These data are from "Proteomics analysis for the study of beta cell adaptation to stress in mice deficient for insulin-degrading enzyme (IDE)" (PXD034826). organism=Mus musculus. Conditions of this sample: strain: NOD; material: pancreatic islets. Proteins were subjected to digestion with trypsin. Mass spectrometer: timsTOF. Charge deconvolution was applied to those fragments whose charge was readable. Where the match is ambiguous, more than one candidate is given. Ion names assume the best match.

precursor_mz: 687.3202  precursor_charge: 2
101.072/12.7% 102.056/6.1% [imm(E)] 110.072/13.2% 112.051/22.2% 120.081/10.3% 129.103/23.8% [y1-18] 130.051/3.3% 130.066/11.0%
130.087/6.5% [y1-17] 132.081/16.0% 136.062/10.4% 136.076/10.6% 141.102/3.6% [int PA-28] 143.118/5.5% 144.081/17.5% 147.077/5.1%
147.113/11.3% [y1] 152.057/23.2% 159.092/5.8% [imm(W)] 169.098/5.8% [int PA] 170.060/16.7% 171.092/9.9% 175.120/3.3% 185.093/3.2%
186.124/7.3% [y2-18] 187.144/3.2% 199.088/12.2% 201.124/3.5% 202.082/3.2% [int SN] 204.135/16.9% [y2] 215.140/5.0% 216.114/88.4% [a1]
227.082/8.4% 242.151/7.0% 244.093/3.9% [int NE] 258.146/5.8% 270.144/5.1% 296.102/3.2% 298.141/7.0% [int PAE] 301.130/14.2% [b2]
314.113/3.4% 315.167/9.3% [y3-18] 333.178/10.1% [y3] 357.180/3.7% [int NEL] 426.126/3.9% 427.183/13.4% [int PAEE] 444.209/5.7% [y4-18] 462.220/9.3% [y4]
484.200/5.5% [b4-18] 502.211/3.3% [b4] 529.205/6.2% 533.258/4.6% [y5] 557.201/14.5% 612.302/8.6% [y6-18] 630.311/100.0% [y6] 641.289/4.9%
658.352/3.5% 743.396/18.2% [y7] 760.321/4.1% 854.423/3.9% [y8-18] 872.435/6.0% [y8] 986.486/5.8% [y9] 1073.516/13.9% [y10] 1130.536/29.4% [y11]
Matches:
1. (+57.02)-WGSNELPAEEGK | probable, 85%
2. another sequence or form | unlikely, 15%
Modifications: carbamidomethylation on the N-terminus
Calculated monoisotopic mass: 1372.6259 Da
Precursor mass error: -0.0 ppm
Explained intensity: 61%
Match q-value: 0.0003
Source protein: Sarcoplasmic/endoplasmic reticulum calcium ATPase 2 (Atp2a2, O55143)
Residues: 36-47
Species: Mus musculus
Neutral mass: 1372.626 Da
Residues whose order the peaks leave open: none